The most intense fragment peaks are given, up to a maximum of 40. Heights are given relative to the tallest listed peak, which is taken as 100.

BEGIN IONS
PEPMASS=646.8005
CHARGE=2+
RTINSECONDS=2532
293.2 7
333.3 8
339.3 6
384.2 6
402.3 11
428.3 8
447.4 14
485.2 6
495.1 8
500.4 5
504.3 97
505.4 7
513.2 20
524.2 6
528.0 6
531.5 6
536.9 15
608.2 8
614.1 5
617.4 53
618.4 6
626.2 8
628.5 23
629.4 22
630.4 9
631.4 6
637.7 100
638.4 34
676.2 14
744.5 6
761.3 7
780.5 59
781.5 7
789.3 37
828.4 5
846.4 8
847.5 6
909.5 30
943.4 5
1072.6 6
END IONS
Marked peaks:
- 333.3: y3
- 447.4: y4
- 504.3: y5
- 617.4: y6
- 780.5: y7
- 909.5: y8
- 1072.6: y9
- 536.9: y9^2
- 384.2: b3
- 513.2: b4
- 676.2: b5
- 789.3: b6
- 846.4: b7
- 828.4: b7-18
- 943.4: b8-17
- 485.2: a4
- 761.3: a6
- 637.7: parent-18^2
- 505.4: y5 isotope
- 618.4: y6 isotope
- 781.5: y7 isotope
Proposed sequence: YGYEYLGNTGR 0.99
PTMs: none
Calculated monoisotopic mass: 1291.5833 Da
Intensity explained: 73%
Cleavages seen: 7 of 10
Measured neutral mass: 1291.586 Da
Residues the ladder does not order: Y1-G2, T9-R11

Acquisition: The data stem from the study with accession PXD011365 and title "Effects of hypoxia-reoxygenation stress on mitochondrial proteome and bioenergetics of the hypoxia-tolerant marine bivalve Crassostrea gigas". Sample from Magallana gigas. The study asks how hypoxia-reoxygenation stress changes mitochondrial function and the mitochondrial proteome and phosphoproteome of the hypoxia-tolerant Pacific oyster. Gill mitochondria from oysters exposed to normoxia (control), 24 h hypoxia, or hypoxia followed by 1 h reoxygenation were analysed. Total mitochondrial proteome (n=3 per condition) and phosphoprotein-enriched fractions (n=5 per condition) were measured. Experimental condition: material: gill mitochondria. The proteins had been digested by trypsin. The data were collected using CID fragmentation. Fragment tolerance: 0.5 m/z.